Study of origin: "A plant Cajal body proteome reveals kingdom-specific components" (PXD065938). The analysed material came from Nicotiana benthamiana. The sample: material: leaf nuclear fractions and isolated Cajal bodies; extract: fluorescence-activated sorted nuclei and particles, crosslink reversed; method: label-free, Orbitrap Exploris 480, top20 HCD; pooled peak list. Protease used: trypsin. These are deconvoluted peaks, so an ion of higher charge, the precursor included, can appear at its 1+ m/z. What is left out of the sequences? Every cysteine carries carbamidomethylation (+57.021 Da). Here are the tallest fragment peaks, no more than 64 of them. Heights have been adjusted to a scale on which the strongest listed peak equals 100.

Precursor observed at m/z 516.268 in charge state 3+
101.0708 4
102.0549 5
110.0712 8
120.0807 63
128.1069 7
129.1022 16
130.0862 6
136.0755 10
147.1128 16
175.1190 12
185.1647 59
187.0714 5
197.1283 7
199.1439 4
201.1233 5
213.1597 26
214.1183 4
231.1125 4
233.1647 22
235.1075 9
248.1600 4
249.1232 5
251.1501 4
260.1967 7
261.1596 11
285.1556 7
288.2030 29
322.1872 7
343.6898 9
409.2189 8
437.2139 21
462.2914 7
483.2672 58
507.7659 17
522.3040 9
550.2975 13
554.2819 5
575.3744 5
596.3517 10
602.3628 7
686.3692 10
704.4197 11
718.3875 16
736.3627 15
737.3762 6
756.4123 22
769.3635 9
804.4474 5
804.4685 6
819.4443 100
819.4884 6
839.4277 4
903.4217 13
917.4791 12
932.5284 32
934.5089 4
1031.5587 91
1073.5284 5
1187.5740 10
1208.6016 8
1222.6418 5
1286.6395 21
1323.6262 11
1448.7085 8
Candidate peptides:
* FLVNAVHTM[+15.9949]EELK | high
Formula: C69H111N17O21S
Theoretical neutral mass: 1545.7861 Da
Intensity explained: 22%
Bond coverage: 6 of 12
Precursor neutral mass: 1545.782 Da
Assignments:
101.0708 4 ?
102.0549 5 immonium E
110.0712 8 immonium H
120.0807 63 immonium F
128.1069 7 ?
129.1022 16 y1-H2O
130.0862 6 y1-NH3
136.0755 10 ?
147.1128 16 y1
175.1190 12 ?
185.1647 59 ?
187.0714 5 ?
197.1283 7 ?
199.1439 4 ?
201.1233 5 ?
213.1597 26 ?
214.1183 4 ?
231.1125 4 ?
233.1647 22 a2
235.1075 9 ?
248.1600 4 ?
249.1232 5 ?
251.1501 4 ?
260.1967 7 y2
261.1596 11 b2
285.1556 7 ?
288.2030 29 ?
322.1872 7 ?
343.6898 9 ?
409.2189 8 ?
437.2139 21 ?
462.2914 7 ?
483.2672 58 ?
507.7659 17 ?
522.3040 9 ?
550.2975 13 ?
554.2819 5 ?
575.3744 5 ?
596.3517 10 ?
602.3628 7 ?
686.3692 10 ?
704.4197 11 ?
718.3875 16 ?
736.3627 15 ?
737.3762 6 ?
756.4123 22 ?
769.3635 9 ?
804.4474 5 ?
804.4685 6 ?
819.4443 100 ?
819.4884 6 ?
839.4277 4 y7-CH4SO
903.4217 13 y7
917.4791 12 ?
932.5284 32 ?
934.5089 4 ?
1031.5587 91 ?
1073.5284 5 y9
1187.5740 10 y10
1208.6016 8 ?
1222.6418 5 y11-CH4SO
1286.6395 21 y11
1323.6262 11 ?
1448.7085 8 ?